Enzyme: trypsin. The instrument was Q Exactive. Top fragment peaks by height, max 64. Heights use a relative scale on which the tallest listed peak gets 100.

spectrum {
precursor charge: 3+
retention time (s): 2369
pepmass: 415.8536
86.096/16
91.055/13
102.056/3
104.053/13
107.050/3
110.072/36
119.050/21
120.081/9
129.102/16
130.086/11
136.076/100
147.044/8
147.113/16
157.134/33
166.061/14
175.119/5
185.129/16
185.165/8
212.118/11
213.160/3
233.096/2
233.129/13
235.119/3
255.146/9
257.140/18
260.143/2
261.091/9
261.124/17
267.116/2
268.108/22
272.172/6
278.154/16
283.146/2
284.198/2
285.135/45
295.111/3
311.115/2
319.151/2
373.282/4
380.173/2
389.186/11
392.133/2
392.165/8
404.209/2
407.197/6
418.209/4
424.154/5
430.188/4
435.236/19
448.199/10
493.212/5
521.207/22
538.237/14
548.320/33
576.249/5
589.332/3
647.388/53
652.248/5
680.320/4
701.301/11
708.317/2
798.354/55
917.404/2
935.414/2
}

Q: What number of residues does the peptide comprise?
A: Length: 9 residues.

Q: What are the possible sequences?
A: YFHPYMEMK - 0.99

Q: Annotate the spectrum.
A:
147.113: y1
278.154: y2
407.197: y3
538.237: y4
701.301: y5
798.354: y6
935.414: y7
448.199: b3
708.317: b5
129.102: y1-H2O
130.086: y1-NH3
260.143: y2-H2O
389.186: y3-H2O
521.207: y4-NH3
917.404: y7-H2O
430.188: b3-H2O
283.146: a2
680.320: a5
233.096: internal ME-CO
233.129: internal PY-CO
235.119: internal HP
257.140: internal FH-CO
261.091: internal ME
261.124: internal PY
267.116: internal YM-CO
285.135: internal FH
295.111: internal YM
392.133: internal MEM
392.165: internal PYM
424.154: internal YME
652.248: internal PYMEM
102.056: Imm-E
104.053: Imm-M
110.072: Imm-H
120.081: Imm-F
136.076: Imm-Y